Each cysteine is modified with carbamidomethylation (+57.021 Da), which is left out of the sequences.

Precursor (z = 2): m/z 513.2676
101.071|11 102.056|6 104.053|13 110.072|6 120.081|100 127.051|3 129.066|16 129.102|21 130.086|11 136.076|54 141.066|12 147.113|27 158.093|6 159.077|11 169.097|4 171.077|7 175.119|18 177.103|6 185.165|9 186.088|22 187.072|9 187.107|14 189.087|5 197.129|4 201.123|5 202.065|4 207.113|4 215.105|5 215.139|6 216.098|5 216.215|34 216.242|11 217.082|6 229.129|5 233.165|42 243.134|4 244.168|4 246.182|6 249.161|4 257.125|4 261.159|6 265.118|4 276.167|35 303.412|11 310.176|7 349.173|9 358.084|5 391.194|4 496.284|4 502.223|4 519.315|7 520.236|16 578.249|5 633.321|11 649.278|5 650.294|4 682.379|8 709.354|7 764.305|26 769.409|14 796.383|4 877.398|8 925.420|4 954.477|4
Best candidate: AGGASYSSVVK - secure
Monoisotopic mass: 1024.5189 Da | Mass error: +1.7 ppm | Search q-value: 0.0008 | Observed mass: 1024.521 Da | Stretches of unproven order: A1-G2, S7-V9
Assignments:
101.071|11(a2) 102.056|6(none) 104.053|13(none) 110.072|6(none) 120.081|100(none) 127.051|3(none) 129.066|16(b2) 129.102|21(y1-H2O) 130.086|11(y1-NH3) 136.076|54(imm Y) 141.066|12(none) 147.113|27(y1) 158.093|6(a3) 159.077|11(none) 169.097|4(none) 171.077|7(none) 175.119|18(none) 177.103|6(none) 185.165|9(none) 186.088|22(b3) 187.072|9(none) 187.107|14(none) 189.087|5(none) 197.129|4(none) 201.123|5(none) 202.065|4(none) 207.113|4(none) 215.105|5(none) 215.139|6(none) 216.098|5(internal-GAS) 216.215|34(none) 216.242|11(none) 217.082|6(none) 229.129|5(a4) 233.165|42(none) 243.134|4(none) 244.168|4(none) 246.182|6(y2) 249.161|4(none) 257.125|4(b4) 261.159|6(none) 265.118|4(none) 276.167|35(none) 303.412|11(none) 310.176|7(none) 349.173|9(none) 358.084|5(none) 391.194|4(none) 496.284|4(none) 502.223|4(none) 519.315|7(y5) 520.236|16(none) 578.249|5(none) 633.321|11(none) 649.278|5(none) 650.294|4(none) 682.379|8(y6) 709.354|7(none) 764.305|26(none) 769.409|14(y7) 796.383|4(none) 877.398|8(none) 925.420|4(none) 954.477|4(none)

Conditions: The protease used was trypsin. These are HCD spectra.